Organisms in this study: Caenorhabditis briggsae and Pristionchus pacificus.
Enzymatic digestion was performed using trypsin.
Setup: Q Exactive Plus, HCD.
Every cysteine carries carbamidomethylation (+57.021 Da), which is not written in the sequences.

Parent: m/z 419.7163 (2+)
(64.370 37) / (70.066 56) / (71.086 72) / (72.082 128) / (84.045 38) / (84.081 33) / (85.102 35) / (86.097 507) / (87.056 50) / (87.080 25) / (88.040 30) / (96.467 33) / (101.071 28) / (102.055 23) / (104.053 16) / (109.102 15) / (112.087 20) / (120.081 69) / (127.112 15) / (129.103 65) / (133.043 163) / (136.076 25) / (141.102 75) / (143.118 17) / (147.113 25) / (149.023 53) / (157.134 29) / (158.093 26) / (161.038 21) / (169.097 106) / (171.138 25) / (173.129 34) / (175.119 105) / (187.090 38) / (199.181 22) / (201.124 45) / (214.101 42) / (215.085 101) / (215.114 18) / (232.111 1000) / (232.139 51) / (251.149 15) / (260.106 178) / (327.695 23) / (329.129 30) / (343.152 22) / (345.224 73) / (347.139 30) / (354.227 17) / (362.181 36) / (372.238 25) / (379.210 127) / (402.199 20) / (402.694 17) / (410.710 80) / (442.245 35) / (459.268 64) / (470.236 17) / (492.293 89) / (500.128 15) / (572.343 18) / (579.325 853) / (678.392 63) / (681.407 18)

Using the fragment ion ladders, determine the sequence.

Precursor m/z = 419.7163, charge = 2+, neutral mass = 837.418 Da.

Here is the y series, read from the C-terminus and starting from water plus a proton (19.018):
y1 175.119: +156.101 = R
y2 232.139: +57.020 = G
y3 379.210: +147.071 = F
y4 492.293: +113.083 = L/I
y5 579.325: +87.032 = S
y6 678.392: +99.067 = V
Gap between the last y ion and the whole peptide (MH+): 160.03 = C(+57.02)

We read the b series from the N-terminus, starting from a proton (1.007):
b2 260.106: +259.099 = a gap, perhaps C(+57.02) + V, or M + Q
b3 347.139: +87.033 = S

The matched peptide is CVSLFGR, calculated mass 837.417 Da. The masses do not tell L from I, so that choice is not read from the ladders.

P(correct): 99%
Matched peaks: imm V = 72.082, imm L/I = 86.097, imm R-17 = 112.087, imm F = 120.081, a1 = 133.043, y1-17 = 158.093, int SL-28 = 173.129, y1 = 175.119, int SL = 201.124, y2-17 = 215.114, a2 = 232.111, y2 = 232.139, b2 = 260.106, b3-18 = 329.129, b3 = 347.139, y3-17 = 362.181, y3 = 379.210, precursor-18^2+ = 410.710, y4 = 492.293, y5 = 579.325, y6 = 678.392